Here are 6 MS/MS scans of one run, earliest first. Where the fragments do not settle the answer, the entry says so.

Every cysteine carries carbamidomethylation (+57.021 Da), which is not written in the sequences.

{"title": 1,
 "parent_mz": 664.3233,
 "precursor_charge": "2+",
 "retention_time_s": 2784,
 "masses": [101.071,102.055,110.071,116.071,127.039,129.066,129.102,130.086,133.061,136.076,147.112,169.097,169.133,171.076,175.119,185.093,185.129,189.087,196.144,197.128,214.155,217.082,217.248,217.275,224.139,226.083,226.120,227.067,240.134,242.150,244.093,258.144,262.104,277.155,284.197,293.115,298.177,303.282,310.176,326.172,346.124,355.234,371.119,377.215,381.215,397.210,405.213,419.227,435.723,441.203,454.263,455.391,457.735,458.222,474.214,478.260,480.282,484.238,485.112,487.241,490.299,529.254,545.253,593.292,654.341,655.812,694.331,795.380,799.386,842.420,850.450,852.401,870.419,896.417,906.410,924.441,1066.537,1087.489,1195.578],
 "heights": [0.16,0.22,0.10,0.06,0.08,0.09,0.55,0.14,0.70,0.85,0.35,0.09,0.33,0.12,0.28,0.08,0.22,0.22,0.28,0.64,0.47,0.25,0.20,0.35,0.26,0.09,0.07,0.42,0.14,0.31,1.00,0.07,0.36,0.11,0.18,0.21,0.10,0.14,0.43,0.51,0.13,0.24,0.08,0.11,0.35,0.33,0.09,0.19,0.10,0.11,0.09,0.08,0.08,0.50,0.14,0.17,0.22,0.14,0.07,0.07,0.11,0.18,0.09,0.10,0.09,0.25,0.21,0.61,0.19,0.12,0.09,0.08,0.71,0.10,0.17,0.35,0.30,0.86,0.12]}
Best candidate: SEEKPEVAPVEN
Confidence: 99%
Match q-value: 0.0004
Assignments: 102.055 -> immonium E | 133.061 -> y1 | 189.087 -> a2 | 217.082 -> b2 | 244.093 -> y2-H2O | 262.104 -> y2 | 326.172 -> int PEV | 346.124 -> b3 | 441.203 -> y4-NH3 | 454.263 -> int KPEV | 458.222 -> y4 | 474.214 -> b4 | 484.238 -> b9 2+ | 529.254 -> y5 | 655.812 -> parent-NH3 2+ | 799.386 -> b7 | 842.420 -> a8 | 852.401 -> b8-H2O | 870.419 -> b8 | 1066.537 -> b10 | 1195.578 -> b11

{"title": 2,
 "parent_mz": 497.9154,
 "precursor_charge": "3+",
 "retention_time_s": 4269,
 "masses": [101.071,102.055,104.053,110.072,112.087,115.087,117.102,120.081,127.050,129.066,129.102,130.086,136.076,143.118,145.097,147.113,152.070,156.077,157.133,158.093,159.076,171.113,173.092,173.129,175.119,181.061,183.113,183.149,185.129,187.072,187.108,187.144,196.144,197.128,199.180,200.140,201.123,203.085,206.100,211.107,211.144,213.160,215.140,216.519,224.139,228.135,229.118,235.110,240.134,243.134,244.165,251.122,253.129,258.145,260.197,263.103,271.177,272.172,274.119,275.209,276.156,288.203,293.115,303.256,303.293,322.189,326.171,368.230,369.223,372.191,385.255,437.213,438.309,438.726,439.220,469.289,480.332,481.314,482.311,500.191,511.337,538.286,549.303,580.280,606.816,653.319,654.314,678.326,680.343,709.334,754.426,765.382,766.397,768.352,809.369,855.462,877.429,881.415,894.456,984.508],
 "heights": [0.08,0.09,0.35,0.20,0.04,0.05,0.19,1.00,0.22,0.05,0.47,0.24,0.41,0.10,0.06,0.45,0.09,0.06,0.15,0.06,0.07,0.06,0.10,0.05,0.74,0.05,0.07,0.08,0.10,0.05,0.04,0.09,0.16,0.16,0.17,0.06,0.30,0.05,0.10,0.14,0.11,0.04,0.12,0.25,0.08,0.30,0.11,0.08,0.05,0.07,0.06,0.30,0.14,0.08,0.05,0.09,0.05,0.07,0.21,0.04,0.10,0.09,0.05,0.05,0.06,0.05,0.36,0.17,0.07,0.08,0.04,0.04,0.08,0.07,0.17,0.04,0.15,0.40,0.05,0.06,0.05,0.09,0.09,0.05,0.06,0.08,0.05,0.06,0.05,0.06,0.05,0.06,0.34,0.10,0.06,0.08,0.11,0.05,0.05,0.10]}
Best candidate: MFDLETNEHVKK with an M+1 precursor
Confidence: 95%
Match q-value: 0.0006
Assignments: 102.055 -> immonium E | 104.053 -> immonium M | 110.072 -> immonium H | 120.081 -> immonium F | 129.102 -> y1-H2O | 130.086 -> y1-NH3 | 147.113 -> y1 | 251.122 -> a2 | 275.209 -> y2 | 511.337 -> y4 | 549.303 -> y9 2+ | 606.816 -> y10 2+ | 680.343 -> y11 2+ | 754.426 -> y6 | 855.462 -> y7 | 984.508 -> y8

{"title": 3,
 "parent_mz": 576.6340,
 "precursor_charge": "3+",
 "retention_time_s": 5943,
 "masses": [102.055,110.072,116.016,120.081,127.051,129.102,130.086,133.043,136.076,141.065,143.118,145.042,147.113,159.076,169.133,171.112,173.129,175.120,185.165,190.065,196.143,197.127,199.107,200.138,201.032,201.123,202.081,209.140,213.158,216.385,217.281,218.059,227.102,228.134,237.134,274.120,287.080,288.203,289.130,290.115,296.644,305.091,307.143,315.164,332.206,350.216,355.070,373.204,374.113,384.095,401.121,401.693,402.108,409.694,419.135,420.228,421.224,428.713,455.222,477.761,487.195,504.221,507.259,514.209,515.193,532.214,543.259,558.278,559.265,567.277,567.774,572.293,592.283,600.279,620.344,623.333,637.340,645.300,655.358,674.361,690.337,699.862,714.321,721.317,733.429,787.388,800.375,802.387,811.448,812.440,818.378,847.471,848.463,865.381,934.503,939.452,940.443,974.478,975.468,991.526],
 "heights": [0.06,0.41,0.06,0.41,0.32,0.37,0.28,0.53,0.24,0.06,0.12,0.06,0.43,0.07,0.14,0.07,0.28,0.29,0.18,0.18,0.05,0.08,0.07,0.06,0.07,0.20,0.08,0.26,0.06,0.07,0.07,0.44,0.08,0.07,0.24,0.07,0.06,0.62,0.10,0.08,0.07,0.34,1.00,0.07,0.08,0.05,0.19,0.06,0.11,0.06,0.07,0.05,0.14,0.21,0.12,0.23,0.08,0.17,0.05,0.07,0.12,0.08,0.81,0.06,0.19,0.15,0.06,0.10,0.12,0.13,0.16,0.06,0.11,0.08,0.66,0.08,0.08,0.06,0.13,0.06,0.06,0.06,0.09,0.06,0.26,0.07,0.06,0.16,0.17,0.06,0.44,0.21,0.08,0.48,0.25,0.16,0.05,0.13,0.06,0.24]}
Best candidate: HVLFGTVGVPEH[Oxidation]TYR
Confidence: 55%
Also possible: HVLFGTVGVP[Oxidation]EHTYR (confidence 10%)
The site of the modification is ambiguous.
Assignments (top candidate): 102.055 -> immonium E | 110.072 -> immonium H | 120.081 -> immonium F | 136.076 -> immonium Y | 175.120 -> y1 | 209.140 -> a2 | 237.134 -> b2 | 296.644 -> y4 2+ | 315.164 -> int GTVG | 332.206 -> b3-H2O | 350.216 -> b3 | 409.694 -> y6 2+ | 421.224 -> y3-H2O | 592.283 -> y4 | 637.340 -> b6-H2O | 655.358 -> b6 | 721.317 -> y5 | 800.375 -> y6-H2O | 811.448 -> b8 | 818.378 -> y6 | 974.478 -> y8

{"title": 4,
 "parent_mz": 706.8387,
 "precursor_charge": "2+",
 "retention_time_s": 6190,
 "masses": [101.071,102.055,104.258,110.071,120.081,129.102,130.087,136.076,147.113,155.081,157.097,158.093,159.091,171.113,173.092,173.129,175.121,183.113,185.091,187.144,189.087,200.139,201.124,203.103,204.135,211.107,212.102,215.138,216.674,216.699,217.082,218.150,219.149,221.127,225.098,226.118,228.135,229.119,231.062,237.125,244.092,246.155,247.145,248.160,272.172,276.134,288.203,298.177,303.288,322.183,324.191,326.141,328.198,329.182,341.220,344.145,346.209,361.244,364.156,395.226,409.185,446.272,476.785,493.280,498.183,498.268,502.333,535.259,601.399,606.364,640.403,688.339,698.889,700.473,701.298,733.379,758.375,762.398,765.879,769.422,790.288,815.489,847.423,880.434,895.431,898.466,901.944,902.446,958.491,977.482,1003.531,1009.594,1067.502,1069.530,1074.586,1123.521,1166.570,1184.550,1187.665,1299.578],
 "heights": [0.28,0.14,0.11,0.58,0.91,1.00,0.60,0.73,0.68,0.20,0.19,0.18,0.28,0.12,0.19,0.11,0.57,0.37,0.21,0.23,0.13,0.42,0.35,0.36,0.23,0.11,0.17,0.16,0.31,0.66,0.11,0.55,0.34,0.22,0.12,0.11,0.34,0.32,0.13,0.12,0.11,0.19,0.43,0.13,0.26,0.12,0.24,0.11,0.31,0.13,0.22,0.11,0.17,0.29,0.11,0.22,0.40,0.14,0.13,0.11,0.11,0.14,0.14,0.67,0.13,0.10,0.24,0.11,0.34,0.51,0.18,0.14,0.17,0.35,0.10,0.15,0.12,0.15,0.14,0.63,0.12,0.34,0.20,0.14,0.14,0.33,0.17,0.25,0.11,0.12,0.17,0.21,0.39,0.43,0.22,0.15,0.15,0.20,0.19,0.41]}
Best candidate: LN[Deamidated]DGNEYLFQAK
Confidence: 99%
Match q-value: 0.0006
Assignments: 101.071 -> immonium Q | 102.055 -> immonium E | 120.081 -> immonium F | 129.102 -> y1-H2O | 130.087 -> y1-NH3 | 136.076 -> immonium Y | 147.113 -> y1 | 200.139 -> y2-H2O | 201.124 -> a2 | 211.107 -> b2-H2O | 218.150 -> y2 | 229.119 -> b2 | 326.141 -> b3-H2O | 328.198 -> y3-H2O | 329.182 -> y3-NH3 | 344.145 -> b3 | 346.209 -> y3 | 493.280 -> y4 | 498.183 -> b5-NH3 | 535.259 -> y9 2+ | 606.364 -> y5 | 769.422 -> y6 | 790.288 -> b7-NH3 | 898.466 -> y7 | 1069.530 -> y9 | 1166.570 -> y10-H2O | 1184.550 -> y10 | 1299.578 -> y11

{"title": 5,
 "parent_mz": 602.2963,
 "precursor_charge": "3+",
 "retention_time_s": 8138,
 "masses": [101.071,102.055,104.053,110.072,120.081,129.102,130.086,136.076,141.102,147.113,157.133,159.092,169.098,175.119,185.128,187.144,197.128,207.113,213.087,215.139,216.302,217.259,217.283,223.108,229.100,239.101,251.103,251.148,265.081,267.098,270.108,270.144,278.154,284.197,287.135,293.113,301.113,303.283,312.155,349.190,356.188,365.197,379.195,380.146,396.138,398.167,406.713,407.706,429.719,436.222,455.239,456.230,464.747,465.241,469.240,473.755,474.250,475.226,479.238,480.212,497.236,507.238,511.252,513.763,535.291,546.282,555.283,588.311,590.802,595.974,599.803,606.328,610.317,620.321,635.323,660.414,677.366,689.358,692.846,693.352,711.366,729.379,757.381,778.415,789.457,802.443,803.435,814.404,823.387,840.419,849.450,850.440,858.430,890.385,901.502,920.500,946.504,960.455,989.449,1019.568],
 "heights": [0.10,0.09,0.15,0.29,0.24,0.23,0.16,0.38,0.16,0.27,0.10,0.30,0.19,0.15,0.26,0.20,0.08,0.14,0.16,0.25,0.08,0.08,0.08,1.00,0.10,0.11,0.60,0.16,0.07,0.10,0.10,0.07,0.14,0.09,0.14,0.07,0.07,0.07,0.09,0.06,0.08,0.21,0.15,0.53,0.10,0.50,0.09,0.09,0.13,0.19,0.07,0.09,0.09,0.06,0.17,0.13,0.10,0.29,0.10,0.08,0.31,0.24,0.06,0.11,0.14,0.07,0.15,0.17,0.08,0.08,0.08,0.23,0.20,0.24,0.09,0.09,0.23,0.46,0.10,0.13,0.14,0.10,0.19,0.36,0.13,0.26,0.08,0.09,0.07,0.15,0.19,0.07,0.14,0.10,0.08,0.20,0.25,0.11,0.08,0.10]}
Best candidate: not identified

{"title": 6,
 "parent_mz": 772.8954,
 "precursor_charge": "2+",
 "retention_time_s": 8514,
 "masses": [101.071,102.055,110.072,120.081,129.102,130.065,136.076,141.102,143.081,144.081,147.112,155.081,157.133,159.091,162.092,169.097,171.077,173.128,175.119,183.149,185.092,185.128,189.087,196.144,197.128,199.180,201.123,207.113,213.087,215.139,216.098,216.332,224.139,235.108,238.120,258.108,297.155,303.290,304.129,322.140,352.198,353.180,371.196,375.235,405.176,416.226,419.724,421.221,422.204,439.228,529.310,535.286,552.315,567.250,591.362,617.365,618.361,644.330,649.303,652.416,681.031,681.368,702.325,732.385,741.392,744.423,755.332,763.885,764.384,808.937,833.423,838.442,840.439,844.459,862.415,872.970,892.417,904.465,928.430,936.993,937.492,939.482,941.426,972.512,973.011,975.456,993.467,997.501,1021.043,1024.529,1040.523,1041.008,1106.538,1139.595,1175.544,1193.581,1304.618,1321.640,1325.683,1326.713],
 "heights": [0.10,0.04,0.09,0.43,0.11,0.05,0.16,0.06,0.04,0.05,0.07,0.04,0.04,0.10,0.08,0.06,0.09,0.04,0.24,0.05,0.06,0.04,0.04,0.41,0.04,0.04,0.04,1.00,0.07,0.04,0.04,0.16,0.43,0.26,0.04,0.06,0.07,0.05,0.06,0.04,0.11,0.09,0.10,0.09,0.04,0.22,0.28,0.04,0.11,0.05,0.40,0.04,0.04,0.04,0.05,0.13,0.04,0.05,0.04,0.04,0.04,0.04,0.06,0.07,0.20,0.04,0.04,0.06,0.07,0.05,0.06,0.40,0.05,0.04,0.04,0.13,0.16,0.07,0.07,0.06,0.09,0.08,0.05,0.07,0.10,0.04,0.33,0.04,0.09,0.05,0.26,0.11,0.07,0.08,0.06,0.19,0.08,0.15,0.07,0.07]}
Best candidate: no peptide assigned

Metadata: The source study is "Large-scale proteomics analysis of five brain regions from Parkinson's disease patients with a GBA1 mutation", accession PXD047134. Organism(s): Homo sapiens. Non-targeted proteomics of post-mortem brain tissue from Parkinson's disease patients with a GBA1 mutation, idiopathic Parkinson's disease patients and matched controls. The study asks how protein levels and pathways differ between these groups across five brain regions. Sample details: material: brain tissue; clinical group: control. Enzymatic digestion was performed using trypsin. Spectra from Q Exactive HF, fragmentation method HCD.